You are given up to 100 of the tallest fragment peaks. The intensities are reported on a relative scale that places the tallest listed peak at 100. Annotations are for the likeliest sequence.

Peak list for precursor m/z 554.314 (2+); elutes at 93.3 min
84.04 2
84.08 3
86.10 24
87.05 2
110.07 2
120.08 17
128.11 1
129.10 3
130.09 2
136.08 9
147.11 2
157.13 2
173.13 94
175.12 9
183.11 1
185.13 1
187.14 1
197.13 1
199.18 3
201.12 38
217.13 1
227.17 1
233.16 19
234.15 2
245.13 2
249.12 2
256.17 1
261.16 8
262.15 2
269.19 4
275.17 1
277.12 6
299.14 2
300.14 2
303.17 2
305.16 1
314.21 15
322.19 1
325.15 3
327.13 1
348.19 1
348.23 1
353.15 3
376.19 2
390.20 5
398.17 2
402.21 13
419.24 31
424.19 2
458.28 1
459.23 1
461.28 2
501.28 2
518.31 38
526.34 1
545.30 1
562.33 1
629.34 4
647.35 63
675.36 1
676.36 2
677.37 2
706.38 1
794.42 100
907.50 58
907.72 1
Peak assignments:
- 175.12: y1
- 322.19: y2
- 419.24: y3
- 518.31: y4
- 647.35: y5
- 794.42: y6
- 907.50: y7
- 201.12: b2
- 314.21: b3
- 461.28: b4
- 305.16: y2-NH3
- 402.21: y3-NH3
- 501.28: y4-NH3
- 629.34: y5-H2O
- 183.11: b2-H2O
- 173.13: a2
- 545.30: p-H2O^2
- 197.13: internal VP
- 199.18: internal LL-CO
- 217.13: internal PF-CO
- 227.17: internal LL
- 233.16: internal LF-CO
- 245.13: internal PF
- 249.12: internal FE-CO
- 261.16: internal LF
- 277.12: internal FE
- 376.19: internal FEV
- 390.20: internal LFE
- 84.04: imm. E-H2O
- 86.10: imm. L/I
- 120.08: imm. F
Peptide call: SLLFEVPFR (confidence 99%)
PTMs: none; Chemical formula: C54H82N12O13; Calculated mass: 1106.6124 Da; Matched intensity: 89%; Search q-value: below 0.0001; Taxon: Pisum sativum; Observed mass: 1106.613 Da; Order not fixed by the main ion series: S1-L2

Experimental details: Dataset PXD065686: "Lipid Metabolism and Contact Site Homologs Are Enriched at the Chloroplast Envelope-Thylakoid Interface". organism=Lathyrus oleraceus. Sample details: material: chloroplast membrane fraction; extract: sucrose gradient membrane fraction, in-gel tryptic digest. Peptides were produced with trypsin as the protease. The mass spectrometer used for acquisition was Orbitrap Eclipse.